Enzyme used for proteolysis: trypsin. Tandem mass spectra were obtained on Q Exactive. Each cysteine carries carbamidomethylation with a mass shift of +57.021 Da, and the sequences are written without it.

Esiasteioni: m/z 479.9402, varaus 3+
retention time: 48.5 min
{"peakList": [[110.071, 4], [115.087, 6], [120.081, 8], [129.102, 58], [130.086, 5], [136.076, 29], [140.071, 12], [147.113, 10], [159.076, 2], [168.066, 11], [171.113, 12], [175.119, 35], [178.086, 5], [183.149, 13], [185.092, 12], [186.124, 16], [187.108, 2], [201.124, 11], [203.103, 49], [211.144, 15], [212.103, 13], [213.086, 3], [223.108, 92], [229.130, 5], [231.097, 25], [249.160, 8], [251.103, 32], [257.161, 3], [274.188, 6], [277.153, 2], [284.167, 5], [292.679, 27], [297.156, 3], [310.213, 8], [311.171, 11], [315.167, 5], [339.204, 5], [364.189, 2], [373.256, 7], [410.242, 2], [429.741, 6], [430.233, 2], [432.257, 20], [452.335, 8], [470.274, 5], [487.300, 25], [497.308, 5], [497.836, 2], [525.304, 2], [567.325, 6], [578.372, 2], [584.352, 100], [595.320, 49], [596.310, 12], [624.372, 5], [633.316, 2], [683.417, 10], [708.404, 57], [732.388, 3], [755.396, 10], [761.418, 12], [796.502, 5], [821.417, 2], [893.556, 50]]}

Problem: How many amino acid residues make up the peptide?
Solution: Number of residues: 13.

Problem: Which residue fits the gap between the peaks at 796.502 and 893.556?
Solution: A gap of 97.054 fits proline (P), residue mass 97.053.

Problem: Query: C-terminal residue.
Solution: Arginine [R].

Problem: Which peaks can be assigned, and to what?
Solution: 175.119 (y1+ +R), 274.188 (y2+ +V), 373.256 (y3+ +V), 487.300 (y4+ +N), 584.352 (y5+ +P), 292.679 (y5++), 683.417 (y6+ +V), 796.502 (y7+ +L), 893.556 (y8+ +P), 231.097 (b2+ +TE), 755.396 (b7+), 257.161 (y2-NH3+), 470.274 (y4-NH3+), 567.325 (y5-NH3+), 284.167 (y5-NH3++), 213.086 (b2-H2O+), 203.103 (a2+), 297.156 (internal-EGK-H2O), 310.213 (internal-PLV), 311.171 (internal-VPN), 315.167 (internal-EGK), 410.242 (internal-VPNV)

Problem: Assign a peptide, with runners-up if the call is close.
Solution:
* TEEGKPLVPNVVR (0.99)

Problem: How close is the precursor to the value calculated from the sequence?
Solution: Referenced to the computed m/z of 479.9402, the error is 0.0 ppm.

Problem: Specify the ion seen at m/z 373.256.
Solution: That peak, m/z 373.256, is y3+: the last 3 residues (VVR), charge 1+.